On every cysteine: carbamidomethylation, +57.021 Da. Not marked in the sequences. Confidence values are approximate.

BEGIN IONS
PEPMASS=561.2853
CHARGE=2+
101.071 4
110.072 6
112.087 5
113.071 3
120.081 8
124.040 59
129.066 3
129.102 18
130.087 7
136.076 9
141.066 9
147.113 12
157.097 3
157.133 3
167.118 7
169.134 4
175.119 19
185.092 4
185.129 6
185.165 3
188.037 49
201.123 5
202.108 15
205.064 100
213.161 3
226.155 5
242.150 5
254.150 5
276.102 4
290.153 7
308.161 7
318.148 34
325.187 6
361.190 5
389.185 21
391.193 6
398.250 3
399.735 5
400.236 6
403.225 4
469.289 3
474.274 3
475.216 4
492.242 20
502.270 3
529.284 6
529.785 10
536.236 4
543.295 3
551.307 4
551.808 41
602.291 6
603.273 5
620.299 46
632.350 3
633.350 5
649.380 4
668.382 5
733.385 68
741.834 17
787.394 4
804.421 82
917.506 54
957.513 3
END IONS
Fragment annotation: 175.119 = y1 +R; 391.193 = y3 +SE; 492.242 = y4 +T; 620.299 = y5 +Q; 733.385 = y6 +I; 804.421 = y7 +A; 917.506 = y8 +I; 205.064 = b2 +GM[Oxidation]; 318.148 = b3 +I; 389.185 = b4 +A; 502.270 = b5 +I; 475.216 = y4-NH3; 602.291 = y5-H2O; 603.273 = y5-NH3; 787.394 = y7-NH3; 141.066 = b2-CH4SO; 254.150 = b3-CH4SO; 325.187 = b4-CH4SO; 290.153 = a3; 361.190 = a4; 474.274 = a5; 529.284 = precursor-CH4SO++; 157.133 = int. IA-CO; 185.129 = int. IA; 242.150 = int. IQ; 101.071 = Imm-Q; 112.087 = Imm-R-NH3
What it could be: {"GM[Oxidation]IAIQTSER": "99%"}
Modifications: oxidation on M2
Elemental formula: C45H80N14O17S
Theoretical neutral mass: 1120.5547 Da
Precursor error: +1.2 ppm
Share of listed intensity explained: 60%
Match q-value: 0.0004
Protein: DNA gyrase subunit A (gyrA, A0AAW9D6Z3)
Location: 764-773
Taxon: Burkholderia thailandensis
Order taken from the database: G1-M2, S8-E9

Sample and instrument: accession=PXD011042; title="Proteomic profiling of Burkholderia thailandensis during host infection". The study covers Homo sapiens and Burkholderia thailandensis. Recorded for this sample: extract: total lysate (input); fraction: gel band 10. The sample was digested using trypsin. MS used: Q Exactive.